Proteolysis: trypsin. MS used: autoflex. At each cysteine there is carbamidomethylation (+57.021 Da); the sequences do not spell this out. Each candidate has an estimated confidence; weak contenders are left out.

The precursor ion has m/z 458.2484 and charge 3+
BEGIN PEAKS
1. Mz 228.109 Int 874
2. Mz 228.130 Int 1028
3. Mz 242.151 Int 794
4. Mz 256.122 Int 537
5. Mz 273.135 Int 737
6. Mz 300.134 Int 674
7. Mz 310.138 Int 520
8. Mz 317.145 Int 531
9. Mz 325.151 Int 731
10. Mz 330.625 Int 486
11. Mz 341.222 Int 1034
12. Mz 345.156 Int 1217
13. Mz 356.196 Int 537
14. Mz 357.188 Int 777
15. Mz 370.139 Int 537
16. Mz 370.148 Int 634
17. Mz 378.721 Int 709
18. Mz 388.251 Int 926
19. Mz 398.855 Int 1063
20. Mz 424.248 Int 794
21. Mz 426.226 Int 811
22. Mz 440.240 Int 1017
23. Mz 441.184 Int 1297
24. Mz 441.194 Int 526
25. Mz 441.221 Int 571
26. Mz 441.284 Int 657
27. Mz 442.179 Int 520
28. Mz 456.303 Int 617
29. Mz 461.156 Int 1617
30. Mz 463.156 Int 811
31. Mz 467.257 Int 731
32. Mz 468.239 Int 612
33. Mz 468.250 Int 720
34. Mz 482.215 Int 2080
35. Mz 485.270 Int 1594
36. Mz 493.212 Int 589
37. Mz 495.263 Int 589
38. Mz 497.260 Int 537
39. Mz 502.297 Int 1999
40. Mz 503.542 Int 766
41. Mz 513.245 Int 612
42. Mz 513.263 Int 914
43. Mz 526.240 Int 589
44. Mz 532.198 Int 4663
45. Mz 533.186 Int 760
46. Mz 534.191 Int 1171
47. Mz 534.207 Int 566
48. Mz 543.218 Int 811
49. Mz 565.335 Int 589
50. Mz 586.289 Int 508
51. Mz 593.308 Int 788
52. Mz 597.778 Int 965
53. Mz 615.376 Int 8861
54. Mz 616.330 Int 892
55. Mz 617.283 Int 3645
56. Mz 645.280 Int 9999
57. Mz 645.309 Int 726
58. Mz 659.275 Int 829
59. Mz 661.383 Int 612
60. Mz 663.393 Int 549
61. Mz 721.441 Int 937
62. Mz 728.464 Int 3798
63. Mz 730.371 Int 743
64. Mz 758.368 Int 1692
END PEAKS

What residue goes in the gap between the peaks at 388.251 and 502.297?
A residue mass of 114.043, that of asparagine (N), matches the observed gap of 114.046.

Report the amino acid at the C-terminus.
Residue: lysine (K).

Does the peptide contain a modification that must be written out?
No modifications to list.

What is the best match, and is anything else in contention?
#1 YHCALILNLQK	0.99

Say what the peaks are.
{"y3": 388.25, "y4": 502.30, "y5": 615.38, "y6": 728.46, "b3": 461.16, "b4": 532.20, "b5": 645.28, "b6": 758.37, "y4-NH3": 485.27, "a2": 273.14, "a5": 617.28, "a6": 730.37, "internal LQ": 242.15, "internal CAL": 345.16, "internal HCAL": 482.22}